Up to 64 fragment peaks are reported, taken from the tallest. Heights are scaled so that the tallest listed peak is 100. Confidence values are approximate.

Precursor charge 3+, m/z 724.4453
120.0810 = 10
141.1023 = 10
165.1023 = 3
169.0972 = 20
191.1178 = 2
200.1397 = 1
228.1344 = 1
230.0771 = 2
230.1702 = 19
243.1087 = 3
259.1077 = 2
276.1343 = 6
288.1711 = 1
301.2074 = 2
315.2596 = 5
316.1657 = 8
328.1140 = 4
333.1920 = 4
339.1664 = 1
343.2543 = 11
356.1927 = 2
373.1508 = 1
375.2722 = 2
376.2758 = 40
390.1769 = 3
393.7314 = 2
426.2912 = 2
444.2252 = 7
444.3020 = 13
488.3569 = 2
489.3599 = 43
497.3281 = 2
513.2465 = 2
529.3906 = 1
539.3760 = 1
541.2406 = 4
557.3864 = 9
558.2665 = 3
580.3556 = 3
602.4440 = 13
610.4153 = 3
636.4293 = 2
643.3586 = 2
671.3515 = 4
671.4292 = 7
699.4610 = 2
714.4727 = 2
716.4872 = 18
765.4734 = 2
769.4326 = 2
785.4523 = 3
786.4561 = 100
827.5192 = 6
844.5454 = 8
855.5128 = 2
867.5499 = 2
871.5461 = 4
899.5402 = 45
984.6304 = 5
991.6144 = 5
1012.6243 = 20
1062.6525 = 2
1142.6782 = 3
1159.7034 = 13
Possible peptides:
1. (tmt)-ITLNDLIPAFQNLLK(tmt): confident, 99%
Mods: a TMT 6/10/11-plex tag on the N-terminus and a TMT 6/10/11-plex tag on K15
Chemical formula: C96[13C]8H173N21[15N]2O26
Calculated mass: 2170.3131 Da
Matched intensity: 91%
Bonds covered: 14 of 14
Order not fixed by the main ion series: none
Peak identities: y(1) +K(tmt) at 376.28, y(2) +L at 489.36, y(3) +L at 602.44, y(4) +N at 716.49, y(5) +Q at 844.55, y(6) +F at 991.61, y(7) +A at 1062.65, y(8) +P at 1159.70, y(8)++ at 580.36, b(1) +(tmt)-I at 343.25, b(2) +T at 444.30, b(3) +L at 557.39, b(4) +N at 671.43, b(5) +D at 786.46, b(6) +L at 899.54, b(7) +I at 1012.62, y(4)-NH3 at 699.46, y(5)-NH3 at 827.52, y(8)-NH3 at 1142.68, y(13)-H2O++ at 855.51, b(2)-H2O at 426.29, b(3)-H2O at 539.38, b(5)-NH3 at 769.43, a(1) at 315.26, a(3) at 529.39, a(6) at 871.55, a(7) at 984.63, PA-CO internal at 141.10, PA internal at 169.10, LN-CO internal at 200.14, LN internal at 228.13, ND internal at 230.08, QN internal at 243.11, FQ internal at 276.13, PAF internal at 316.17, QNL internal at 356.19, FQN internal at 390.18, PAFQ internal at 444.23, PAFQN internal at 558.27, PAFQNL internal at 671.35, immonium F at 120.08, cleaved tag at 230.17

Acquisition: The sample was sourced from Homo sapiens. The sample: material: lung tissue; clinical group: never-smoker lung adenocarcinoma without EGFR or ALK alteration; extract: tryptic peptides, high-pH reversed-phase fraction, global proteome; fraction: 9. Digestion protease: trypsin. Mass spectrometer: Q Exactive. Fragmentation method: HCD.